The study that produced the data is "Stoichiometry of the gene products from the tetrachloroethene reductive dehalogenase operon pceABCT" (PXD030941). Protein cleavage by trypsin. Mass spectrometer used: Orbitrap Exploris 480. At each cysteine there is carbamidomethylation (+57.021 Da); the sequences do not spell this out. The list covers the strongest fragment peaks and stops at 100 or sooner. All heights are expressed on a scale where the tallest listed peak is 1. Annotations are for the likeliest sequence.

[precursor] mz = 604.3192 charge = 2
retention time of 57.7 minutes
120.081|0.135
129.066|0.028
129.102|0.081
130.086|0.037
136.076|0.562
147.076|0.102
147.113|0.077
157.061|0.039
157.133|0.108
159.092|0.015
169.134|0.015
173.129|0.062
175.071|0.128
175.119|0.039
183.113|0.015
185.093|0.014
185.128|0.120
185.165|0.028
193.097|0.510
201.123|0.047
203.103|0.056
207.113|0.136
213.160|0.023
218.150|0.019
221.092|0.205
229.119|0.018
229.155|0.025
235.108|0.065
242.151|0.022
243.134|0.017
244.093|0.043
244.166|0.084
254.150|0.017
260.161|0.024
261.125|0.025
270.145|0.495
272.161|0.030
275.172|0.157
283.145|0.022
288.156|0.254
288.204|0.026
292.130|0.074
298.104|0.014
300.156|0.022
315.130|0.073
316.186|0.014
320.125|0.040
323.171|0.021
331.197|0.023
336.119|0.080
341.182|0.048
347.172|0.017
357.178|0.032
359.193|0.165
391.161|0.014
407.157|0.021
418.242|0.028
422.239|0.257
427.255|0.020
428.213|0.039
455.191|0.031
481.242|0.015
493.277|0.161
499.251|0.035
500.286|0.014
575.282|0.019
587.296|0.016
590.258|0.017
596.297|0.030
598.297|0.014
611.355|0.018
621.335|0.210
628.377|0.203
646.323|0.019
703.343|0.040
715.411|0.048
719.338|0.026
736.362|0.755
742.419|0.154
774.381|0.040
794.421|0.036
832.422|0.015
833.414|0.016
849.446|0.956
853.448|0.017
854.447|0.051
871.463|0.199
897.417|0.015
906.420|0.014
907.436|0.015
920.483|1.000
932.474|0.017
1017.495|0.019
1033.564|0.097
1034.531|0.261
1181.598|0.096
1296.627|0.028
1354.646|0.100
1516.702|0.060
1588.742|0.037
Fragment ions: 920.483 y9, 849.446 y8, 736.362 y7, 270.145 b3-H2O, 422.239 y4, 288.156 b3, 621.335 y6, 359.193 b4, 493.277 y5, 275.172 y3, 120.081 imm(F), 175.071 b2, 185.128 int LA, 157.133 int LA-CO, 147.076 a2, 1033.564 y10, 129.102 y1-H2O, 147.113 y1, 315.130 int DQA, 341.182 b4-H2O, 201.123 y2-NH3, 244.093 int DQ, 428.213 int ALDQ, 157.061 b2-H2O, 130.086 y1-NH3, 357.178 int LDQ, 272.161 int SLA, 129.066 int GA, 719.338 y7-NH3, 260.161 a3, 331.197 a4, 300.156 int ALD, 218.150 y2, 229.119 int LD, 254.150 int SLA-H2O, 347.172 int QAF, 832.422 y8-NH3
Leading candidate: SSLALDQAFGAK
Confidence: 99%
Intensity explained: 59%
Cleavages seen: 10 of 11
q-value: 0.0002
Neutral mass: 1206.624 Da
Cleavage: one end was not made by the enzyme